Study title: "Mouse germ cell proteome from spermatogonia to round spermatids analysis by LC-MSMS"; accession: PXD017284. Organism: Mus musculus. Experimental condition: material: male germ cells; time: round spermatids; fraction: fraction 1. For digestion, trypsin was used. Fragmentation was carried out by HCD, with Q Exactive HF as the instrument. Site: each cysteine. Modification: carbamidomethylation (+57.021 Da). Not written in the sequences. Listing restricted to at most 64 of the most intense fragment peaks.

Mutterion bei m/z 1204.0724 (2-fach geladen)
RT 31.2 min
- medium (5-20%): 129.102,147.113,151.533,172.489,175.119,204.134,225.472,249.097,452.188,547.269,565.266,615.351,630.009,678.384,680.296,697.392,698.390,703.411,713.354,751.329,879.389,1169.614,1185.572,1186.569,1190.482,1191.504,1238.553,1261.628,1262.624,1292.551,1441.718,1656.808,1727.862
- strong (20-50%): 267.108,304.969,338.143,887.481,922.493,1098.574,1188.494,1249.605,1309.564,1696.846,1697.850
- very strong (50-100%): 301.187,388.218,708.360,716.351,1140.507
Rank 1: EHANIDAQSGSQAPNPSTTISPGK 99%
Elemental formula: C99H159N31O39
Calculated mass: 2406.1411 Da
Mass error: -4.5 ppm
Cleavages seen: 16 of 23
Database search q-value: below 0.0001
From protein: NAD-dependent protein deacetylase sirtuin-2 (Sirt2, Q8VDQ8)
Protein positions: 348-371
Fragment ions: y3 = 301.187 | y4 = 388.218 | y11 = 1098.574 | b2 = 267.108 | y9 = 887.481 | b13 = 1309.564 | b3 = 338.143 | y12 = 1169.614 | y2 = 204.134 | b4 = 452.188 | b8 = 879.389 | y15 = 1441.718 | b13-NH3 = 1292.551 | b12 = 1238.553 | b2-H2O = 249.097 | y18 = 1727.862 | b6 = 680.296 | y1-H2O = 129.102 | y1 = 147.113 | b5 = 565.266 | y17 = 1656.808 | b7 = 751.329 | b5-H2O = 547.269 | y7 = 703.411